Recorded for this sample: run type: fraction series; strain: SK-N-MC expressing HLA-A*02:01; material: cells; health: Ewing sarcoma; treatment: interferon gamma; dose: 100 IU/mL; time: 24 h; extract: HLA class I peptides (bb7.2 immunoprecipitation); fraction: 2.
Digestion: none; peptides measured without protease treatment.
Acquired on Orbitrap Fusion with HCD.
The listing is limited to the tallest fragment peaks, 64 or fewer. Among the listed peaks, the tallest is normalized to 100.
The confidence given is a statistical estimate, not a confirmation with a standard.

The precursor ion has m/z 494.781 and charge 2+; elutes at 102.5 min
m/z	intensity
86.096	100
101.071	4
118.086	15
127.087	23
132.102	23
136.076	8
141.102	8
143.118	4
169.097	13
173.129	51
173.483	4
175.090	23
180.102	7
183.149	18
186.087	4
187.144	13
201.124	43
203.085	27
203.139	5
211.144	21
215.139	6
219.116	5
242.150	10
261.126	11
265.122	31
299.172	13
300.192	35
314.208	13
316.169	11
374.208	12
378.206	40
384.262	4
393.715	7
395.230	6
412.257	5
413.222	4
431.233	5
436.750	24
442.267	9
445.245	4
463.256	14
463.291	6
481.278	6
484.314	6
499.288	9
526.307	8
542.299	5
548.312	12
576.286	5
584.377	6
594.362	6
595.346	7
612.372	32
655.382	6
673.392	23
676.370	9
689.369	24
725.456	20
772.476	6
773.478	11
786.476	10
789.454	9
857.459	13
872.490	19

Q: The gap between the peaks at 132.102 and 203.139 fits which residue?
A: The interval measures 71.037 and matches alanine (A), residue mass 71.037.

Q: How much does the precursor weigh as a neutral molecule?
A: Using (m/z − 1.00728) × 2, the mass is 987.547 Da.

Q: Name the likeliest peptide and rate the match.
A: AMLPIYPAI (prob. 0.99)

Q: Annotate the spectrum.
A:
- 132.102: y1
- 203.139: y2
- 300.192: y3
- 463.256: y4
- 673.392: y6
- 786.476: y7
- 203.085: b2
- 316.169: b3
- 413.222: b4
- 526.307: b5
- 689.369: b6
- 857.459: b8
- 445.245: y4-H2O
- 175.090: a2
- 374.208: internal PIY
- 542.299: internal PIYPA
- 86.096: immonium L/I
- 136.076: immonium Y
Probably mixed in: SLLQGIIM(ox)V/2 at m/z 495.29, with y1 118.086, b2 201.124, y2 265.122, b3 314.208, y3 378.206, b4 442.267, b5 499.288, y5 548.312, b6 612.372, y6 676.370, b7 725.456, y7 789.454, b8 872.490